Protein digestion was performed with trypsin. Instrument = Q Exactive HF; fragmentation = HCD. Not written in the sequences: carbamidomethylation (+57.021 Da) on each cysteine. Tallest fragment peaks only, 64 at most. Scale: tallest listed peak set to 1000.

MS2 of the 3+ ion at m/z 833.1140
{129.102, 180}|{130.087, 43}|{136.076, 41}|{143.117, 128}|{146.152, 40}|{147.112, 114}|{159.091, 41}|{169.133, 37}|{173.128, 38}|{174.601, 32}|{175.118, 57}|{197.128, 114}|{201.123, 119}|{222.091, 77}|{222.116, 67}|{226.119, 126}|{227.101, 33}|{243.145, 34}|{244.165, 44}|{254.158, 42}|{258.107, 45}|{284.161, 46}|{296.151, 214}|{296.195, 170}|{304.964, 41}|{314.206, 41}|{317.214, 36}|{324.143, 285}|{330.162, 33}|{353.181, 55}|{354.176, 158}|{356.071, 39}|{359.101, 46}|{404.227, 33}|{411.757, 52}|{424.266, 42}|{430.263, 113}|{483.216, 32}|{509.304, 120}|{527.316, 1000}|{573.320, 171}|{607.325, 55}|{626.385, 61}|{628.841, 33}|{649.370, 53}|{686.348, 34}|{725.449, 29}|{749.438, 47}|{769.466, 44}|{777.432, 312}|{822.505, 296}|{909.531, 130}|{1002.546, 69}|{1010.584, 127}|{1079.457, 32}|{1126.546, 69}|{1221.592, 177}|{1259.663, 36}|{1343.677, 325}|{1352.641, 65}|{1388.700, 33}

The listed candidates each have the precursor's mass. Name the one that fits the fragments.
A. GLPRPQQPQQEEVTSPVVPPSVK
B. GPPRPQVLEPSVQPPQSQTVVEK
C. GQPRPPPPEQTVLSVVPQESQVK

It is A, GLPRPQQPQQEEVTSPVVPPSVK.

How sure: 99%
Explained peaks:
129.102	y(1)-H2O
130.087	y(1)-NH3
143.117	a(2)
147.112	y(1)
169.133	internal PV-CO
173.128	internal VT-CO
197.128	internal PV
201.123	internal VT
226.119	internal PQ
254.158	internal PR
258.107	internal QE
284.161	internal SPV
296.195	internal PVV
330.162	internal EVT
354.176	internal PQQ
411.757	y(8)(2+)
424.266	b(4)
430.263	y(4)
483.216	internal PQQE
509.304	y(5)-H2O
527.316	y(5)
607.325	internal PRPQQ
626.385	y(6)
649.370	b(6)
725.449	y(7)
749.438	a(7)
777.432	b(7)
822.505	y(8)
909.531	y(9)
1002.546	b(9)
1010.584	y(10)
1388.700	b(12)